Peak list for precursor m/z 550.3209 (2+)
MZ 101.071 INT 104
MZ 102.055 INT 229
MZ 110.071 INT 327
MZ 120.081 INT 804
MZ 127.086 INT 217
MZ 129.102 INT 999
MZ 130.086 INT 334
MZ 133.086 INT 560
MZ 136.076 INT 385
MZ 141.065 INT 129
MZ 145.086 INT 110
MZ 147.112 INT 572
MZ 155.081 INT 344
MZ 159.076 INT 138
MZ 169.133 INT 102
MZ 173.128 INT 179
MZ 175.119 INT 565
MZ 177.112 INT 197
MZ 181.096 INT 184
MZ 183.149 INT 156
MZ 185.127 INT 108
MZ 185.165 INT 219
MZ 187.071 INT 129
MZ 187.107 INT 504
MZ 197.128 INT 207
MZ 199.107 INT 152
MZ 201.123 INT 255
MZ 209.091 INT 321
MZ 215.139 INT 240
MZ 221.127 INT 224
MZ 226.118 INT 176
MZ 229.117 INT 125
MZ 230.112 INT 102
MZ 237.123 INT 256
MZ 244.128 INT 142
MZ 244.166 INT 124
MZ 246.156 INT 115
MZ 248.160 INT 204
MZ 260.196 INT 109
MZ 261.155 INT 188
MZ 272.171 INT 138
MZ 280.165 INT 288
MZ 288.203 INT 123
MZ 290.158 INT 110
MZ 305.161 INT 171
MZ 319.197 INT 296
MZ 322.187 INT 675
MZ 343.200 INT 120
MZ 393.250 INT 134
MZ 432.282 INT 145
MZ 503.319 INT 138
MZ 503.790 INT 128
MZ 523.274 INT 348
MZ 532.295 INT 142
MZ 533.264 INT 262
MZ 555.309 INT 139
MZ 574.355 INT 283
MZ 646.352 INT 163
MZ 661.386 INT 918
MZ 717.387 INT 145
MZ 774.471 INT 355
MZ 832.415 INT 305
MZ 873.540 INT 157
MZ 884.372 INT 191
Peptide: EPVLSAAIATK
Probability correct: 0.99
Mods: none; Precursor mass error: -1.1 ppm; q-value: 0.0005; Protein match: Choline/ethanolamine kinase (CHKB, Q9Y259); Taxon: Homo sapiens; Measured neutral mass: 1098.627 Da
What each peak is:
147.112: y1 +K
248.160: y2 +T
319.197: y3 +A
432.282: y4 +I
503.319: y5 +A
574.355: y6 +A
661.386: y7 +S
774.471: y8 +L
873.540: y9 +V
129.102: y1-H2O
130.086: y1-NH3
209.091: b2-H2O
102.055: a1
199.107: a2
230.112: int. SAA
343.200: int. LSAA

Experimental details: Sample organism: Homo sapiens. Recorded for this sample: strain: VCaP; material: prostate cancer cell line. The digesting enzyme was trypsin. The fragmentation method was HCD, and the measurements were made on Q Exactive Plus.